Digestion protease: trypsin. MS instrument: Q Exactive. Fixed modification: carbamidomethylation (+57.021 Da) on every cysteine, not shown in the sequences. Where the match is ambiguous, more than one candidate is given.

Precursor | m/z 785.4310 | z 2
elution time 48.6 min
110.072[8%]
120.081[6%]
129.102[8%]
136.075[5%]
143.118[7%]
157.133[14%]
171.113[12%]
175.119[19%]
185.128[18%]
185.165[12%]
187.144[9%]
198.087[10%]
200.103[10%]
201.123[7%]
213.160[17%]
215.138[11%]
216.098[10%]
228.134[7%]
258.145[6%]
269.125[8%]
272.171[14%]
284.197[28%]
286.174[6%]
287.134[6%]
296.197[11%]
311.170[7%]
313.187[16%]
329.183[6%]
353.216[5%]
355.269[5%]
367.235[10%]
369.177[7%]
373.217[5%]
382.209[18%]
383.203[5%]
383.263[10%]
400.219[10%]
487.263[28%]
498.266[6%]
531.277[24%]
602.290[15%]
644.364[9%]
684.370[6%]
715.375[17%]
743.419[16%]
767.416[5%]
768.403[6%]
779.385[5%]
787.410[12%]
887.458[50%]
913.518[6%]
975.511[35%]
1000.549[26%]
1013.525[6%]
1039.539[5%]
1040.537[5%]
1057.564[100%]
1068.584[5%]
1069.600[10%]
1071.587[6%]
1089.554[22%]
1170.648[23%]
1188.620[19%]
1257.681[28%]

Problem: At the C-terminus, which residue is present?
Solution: R = arginine.

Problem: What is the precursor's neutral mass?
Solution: 1568.847 Da, obtained as 2 × (m/z − 1.00728).

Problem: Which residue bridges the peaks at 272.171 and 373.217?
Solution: For a gap of 101.046, the match is threonine (T), with residue mass 101.048.

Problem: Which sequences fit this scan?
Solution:
#1 LAQSLGLTALDNTPR	99%

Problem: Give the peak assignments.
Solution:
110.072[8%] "?"
120.081[6%] "?"
129.102[8%] "?"
136.075[5%] "?"
143.118[7%] "int(LG-CO)"
157.133[14%] "a2+"
171.113[12%] "int(LG)"
175.119[19%] "y1+"
185.128[18%] "b2+"
185.165[12%] "?"
187.144[9%] "int(LT-CO)"
198.087[10%] "int(QS-H2O)"
200.103[10%] "int(AQ)"
201.123[7%] "int(SL)"
213.160[17%] "?"
215.138[11%] "int(LT)"
216.098[10%] "int(QS)"
228.134[7%] "?"
258.145[6%] "int(SLG)"
269.125[8%] "int(AQS-H2O)"
272.171[14%] "y2+"
284.197[28%] "int(LGL)"
286.174[6%] "int(LTA)"
287.134[6%] "int(AQS)"
296.197[11%] "?"
311.170[7%] "int(QSL-H2O)"
313.187[16%] "b3+"
329.183[6%] "int(QSL)"
353.216[5%] "?"
355.269[5%] "?"
367.235[10%] "?"
369.177[7%] "?"
373.217[5%] "y3+"
382.209[18%] "b4-H2O+"
383.203[5%] "?"
383.263[10%] "?"
400.219[10%] "b4+"
487.263[28%] "y4+"
498.266[6%] "?"
531.277[24%] "?"
602.290[15%] "y5+"
644.364[9%] "?"
684.370[6%] "y13-H2O++"
715.375[17%] "y6+"
743.419[16%] "?"
767.416[5%] "?"
768.403[6%] "y7-H2O+"
779.385[5%] "?"
787.410[12%] "?"
887.458[50%] "y8+"
913.518[6%] "?"
975.511[35%] "?"
1000.549[26%] "y9+"
1013.525[6%] "?"
1039.539[5%] "?"
1040.537[5%] "y10-NH3+"
1057.564[100%] "y10+"
1068.584[5%] "?"
1069.600[10%] "?"
1071.587[6%] "?"
1089.554[22%] "?"
1170.648[23%] "y11+"
1188.620[19%] "?"
1257.681[28%] "y12+"

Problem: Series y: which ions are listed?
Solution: y1, y2, y3, y4, y5, y6, y8, y9, y10, y11 and y12.

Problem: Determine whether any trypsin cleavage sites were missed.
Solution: None were missed.

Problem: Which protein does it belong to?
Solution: Anion-transporting ATPase (FRAAL6549, Q0RBL2), residues 154 to 168.

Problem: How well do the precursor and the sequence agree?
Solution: That is an error of -3.0 ppm, since the calculated m/z is 785.4334.